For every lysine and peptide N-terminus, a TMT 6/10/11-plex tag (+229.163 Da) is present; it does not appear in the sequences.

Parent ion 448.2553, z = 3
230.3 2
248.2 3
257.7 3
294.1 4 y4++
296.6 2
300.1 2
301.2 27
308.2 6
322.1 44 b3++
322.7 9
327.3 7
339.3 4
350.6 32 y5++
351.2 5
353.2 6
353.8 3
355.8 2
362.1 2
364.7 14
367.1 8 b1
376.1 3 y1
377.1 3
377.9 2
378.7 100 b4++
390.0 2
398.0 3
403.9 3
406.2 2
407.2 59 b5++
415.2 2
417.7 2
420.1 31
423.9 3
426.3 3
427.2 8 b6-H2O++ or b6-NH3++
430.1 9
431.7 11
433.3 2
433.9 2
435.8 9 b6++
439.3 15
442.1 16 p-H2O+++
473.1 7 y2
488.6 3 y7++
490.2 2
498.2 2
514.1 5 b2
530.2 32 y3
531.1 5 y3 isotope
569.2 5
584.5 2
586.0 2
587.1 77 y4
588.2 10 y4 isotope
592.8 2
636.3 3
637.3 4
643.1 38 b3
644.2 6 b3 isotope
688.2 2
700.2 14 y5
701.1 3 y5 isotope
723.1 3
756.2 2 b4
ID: HFELGGD(-h2o)K
How sure: fairly confident, 90%
Chemical formula: C56[13C]8H97N13[15N]2O16; Explained intensity: 69%; Backbone bonds with an ion: 7 of 7

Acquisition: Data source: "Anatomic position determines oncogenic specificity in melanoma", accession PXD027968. Biological source: Homo sapiens. Sample details: strain: WM3918; material: melanoma cells; genotype: CRKL overexpression; extract: anti-V5 immunoprecipitation; multiplexed groups: V5-tagged CRKL bait (6 replicates) and untagged CRKL control (5 replicates). The peptides come from proteins digested with trypsin. Spectra were recorded on Orbitrap Fusion Lumos using CID fragmentation. Fragments were measured at unit resolution, so match them within 0.5 m/z.